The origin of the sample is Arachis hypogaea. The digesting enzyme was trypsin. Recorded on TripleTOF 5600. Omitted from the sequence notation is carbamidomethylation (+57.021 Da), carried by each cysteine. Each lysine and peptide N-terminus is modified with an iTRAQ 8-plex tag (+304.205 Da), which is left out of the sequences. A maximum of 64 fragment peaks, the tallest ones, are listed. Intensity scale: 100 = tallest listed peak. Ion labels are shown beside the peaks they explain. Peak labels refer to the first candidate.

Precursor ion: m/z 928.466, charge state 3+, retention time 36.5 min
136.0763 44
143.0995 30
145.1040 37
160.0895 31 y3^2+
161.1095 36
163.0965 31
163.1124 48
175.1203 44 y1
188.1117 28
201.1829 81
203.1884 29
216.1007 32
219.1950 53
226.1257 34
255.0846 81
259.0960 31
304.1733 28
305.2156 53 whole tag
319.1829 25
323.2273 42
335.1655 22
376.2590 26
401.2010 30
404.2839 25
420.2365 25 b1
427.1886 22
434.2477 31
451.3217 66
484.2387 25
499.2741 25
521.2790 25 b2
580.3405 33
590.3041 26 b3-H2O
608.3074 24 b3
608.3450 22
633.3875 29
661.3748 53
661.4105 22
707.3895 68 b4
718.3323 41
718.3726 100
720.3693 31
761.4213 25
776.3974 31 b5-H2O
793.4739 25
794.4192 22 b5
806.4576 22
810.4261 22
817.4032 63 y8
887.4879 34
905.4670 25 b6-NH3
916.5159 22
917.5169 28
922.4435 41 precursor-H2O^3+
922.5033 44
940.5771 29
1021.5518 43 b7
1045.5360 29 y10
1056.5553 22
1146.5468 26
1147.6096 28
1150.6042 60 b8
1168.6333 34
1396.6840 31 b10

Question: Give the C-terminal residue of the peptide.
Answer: Arginine (R)

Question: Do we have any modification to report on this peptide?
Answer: No.

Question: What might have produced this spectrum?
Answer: DTSVSQVEMDIQTEVVPQSSGSR - firm, 98%

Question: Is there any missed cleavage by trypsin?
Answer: None were missed.